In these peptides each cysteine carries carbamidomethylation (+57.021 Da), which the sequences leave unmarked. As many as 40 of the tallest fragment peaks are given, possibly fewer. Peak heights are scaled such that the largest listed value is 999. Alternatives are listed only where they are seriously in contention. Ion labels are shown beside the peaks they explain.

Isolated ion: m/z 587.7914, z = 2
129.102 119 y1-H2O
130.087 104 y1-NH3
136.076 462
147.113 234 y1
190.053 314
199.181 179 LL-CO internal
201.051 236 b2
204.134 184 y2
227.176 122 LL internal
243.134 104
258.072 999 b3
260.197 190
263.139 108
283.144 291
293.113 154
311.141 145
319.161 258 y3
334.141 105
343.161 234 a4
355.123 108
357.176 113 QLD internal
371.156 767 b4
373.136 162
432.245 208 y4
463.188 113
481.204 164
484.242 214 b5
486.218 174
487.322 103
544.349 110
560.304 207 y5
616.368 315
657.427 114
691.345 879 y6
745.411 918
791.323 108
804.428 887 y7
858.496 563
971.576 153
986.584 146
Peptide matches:
* [+27.9949]-DGGLLMQLDGK, probability 0.90
Monoisotopic mass: 1173.5700 Da; Matched intensity: 54%; Bond coverage: 9 of 10; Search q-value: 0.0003

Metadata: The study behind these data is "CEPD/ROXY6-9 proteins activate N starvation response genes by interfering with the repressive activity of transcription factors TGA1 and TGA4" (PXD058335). This one is from Arabidopsis thaliana. Conditions of this sample: strain: Col-0; material: root; treatment: biotin 150 µM, 1 h; extract: streptavidin pull-down of biotinylated proteins. Digestion enzyme: trypsin. Instrument = Q Exactive HF. These are deconvoluted peaks, so an ion of higher charge, the precursor included, can appear at its 1+ m/z.